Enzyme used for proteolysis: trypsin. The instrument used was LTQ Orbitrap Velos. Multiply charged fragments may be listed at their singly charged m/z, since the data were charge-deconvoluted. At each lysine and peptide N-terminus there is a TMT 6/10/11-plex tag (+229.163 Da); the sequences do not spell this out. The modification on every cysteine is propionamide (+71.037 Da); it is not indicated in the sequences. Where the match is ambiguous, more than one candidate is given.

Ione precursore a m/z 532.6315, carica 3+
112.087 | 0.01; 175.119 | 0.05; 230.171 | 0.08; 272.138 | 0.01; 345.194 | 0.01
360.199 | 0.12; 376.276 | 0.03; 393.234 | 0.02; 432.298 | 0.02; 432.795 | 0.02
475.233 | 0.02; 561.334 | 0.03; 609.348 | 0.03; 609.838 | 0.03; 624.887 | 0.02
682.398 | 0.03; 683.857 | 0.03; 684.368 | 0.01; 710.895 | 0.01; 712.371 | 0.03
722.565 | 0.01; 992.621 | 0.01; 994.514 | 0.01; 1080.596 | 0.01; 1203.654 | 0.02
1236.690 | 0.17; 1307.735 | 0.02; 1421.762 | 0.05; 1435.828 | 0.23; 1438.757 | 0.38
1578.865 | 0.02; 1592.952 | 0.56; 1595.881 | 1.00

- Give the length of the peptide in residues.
  9 residues long.

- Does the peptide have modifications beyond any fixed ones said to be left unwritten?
  Modifications to report: none.

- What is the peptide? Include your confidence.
  YLKEEDANR
Est. probability: 0.99

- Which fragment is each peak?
  immonium R-NH3: 112.087
y1: 175.119
tag ion: 230.171
y2-NH3: 272.138
y3: 360.199
b1: 393.234
b5 2+: 561.334
b6-H2O 2+: 609.838
b4: 992.621
y8: 1203.654
b6: 1236.690
b7: 1307.735
b8: 1421.762
precursor: 1595.881

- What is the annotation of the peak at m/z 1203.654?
  m/z 1203.654 = y8; the last 8 residues (LKEEDANR), charge 1+.